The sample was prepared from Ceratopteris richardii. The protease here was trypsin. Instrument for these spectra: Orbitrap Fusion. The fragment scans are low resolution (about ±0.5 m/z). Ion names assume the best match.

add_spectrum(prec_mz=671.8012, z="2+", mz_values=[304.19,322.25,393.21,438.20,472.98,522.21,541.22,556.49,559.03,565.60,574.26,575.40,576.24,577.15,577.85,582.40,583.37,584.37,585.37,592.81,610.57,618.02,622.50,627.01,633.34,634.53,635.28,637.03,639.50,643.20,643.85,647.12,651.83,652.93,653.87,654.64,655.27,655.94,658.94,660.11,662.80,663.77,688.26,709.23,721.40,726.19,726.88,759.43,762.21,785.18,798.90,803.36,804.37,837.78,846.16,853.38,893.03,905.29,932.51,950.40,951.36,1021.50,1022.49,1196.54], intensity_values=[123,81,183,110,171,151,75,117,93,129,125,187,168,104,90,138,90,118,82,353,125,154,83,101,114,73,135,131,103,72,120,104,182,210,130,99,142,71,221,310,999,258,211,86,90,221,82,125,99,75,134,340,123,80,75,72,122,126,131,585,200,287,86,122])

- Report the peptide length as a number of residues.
  Length: 11 residues.

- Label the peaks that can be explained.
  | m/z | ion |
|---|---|
| 438.20 | y3 |
| 688.26 | y5 |
| 803.36 | y6 |
| 950.40 | y7 |
| 1021.50 | y8 |
| 592.81 | y9++ |
| 322.25 | b3 |
| 393.21 | b4 |
| 655.27 | b6 |
| 905.29 | b8 |
| 1196.54 | b10 |
| 304.19 | b3-H2O |
| 522.21 | b5-H2O |
| 662.80 | prec-H2O++ |
| 804.37 | y6 isotope |
| 951.36 | y7 isotope |
| 1022.49 | y8 isotope |

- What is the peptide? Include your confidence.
  ASYAFDSYYQK
Assignment confidence: 99%

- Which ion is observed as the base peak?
  m/z 662.80 = prec-H2O++; the whole peptide after loss of water.

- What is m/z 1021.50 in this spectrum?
  m/z 1021.50 is identified as y8, representing the last 8 residues (AFDSYYQK), charge 1+.

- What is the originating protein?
  glucan endo-1,3-beta-D-glucosidase (KP509_07G000900, A0A8T2UHS4), residues 423 to 433.